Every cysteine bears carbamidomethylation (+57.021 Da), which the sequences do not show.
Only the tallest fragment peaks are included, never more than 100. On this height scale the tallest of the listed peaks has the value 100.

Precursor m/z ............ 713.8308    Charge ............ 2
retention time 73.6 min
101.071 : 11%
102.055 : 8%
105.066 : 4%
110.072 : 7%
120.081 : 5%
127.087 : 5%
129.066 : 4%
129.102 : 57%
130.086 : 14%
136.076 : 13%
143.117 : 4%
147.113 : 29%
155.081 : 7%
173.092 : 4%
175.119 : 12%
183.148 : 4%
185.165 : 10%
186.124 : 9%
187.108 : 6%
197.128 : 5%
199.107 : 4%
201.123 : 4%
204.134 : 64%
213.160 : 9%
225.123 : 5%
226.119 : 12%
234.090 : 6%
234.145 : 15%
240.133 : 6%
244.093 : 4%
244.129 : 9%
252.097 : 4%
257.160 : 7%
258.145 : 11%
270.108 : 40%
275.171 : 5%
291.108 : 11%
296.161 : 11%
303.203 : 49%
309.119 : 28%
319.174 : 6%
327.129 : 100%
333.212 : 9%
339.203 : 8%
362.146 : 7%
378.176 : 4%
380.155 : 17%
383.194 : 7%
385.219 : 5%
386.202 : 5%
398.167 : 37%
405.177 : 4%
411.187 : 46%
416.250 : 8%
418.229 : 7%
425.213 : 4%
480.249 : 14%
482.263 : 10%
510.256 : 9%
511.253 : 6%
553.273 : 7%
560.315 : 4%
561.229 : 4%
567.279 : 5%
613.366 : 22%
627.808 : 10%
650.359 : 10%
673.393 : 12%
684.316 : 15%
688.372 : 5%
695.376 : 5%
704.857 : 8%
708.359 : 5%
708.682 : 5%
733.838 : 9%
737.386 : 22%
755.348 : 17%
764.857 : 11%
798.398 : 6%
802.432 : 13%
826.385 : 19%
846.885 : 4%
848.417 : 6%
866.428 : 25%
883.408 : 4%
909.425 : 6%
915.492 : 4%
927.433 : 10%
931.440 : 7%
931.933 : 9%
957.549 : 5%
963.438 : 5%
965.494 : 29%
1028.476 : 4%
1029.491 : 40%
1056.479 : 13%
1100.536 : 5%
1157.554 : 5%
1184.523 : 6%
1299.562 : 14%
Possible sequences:
* (fo)-SGPGAYESGIM(ox)VSK: 85%
* S(fo)GPGAYESGIM(ox)VSK: 5%
The doubt is over which residue is modified.
Modifications: formylation on the N-terminus and oxidation on M11 | Chemical formula: C60H95N15O23S | Error: +1.7 ppm | Backbone bonds with an ion: 11 of 13 | Precursor neutral mass: 1425.647 Da
Peak labels, taking the likeliest candidate: 147.113 y1; 234.145 y2; 333.212 y3; 480.249 y4; 650.359 y6; 737.386 y7; 866.428 y8; 1029.491 y9; 1100.536 y10; 1157.554 y11; 627.808 y12++; 270.108 b3; 327.129 b4; 398.167 b5; 561.229 b6; 129.102 y1-H2O; 130.086 y1-NH3; 416.250 y4-CH4SO; 802.432 y8-CH4SO; 848.417 y8-H2O; 965.494 y9-CH4SO; 252.097 b3-H2O; 309.119 b4-H2O; 380.155 b5-H2O; 226.119 int(PGA); 240.133 int(SGI-H2O); 258.145 int(SGI); 405.177 int(SGIM(ox)); 102.055 immonium E; 136.076 immonium Y

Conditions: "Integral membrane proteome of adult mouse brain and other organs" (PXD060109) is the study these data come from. Sampled organism(s): Mus musculus. Sample conditions: genotype: wild type; material: skeletal muscle; extract: integral membrane fraction (carbonate-extracted); time: adult. Digestion enzyme: trypsin.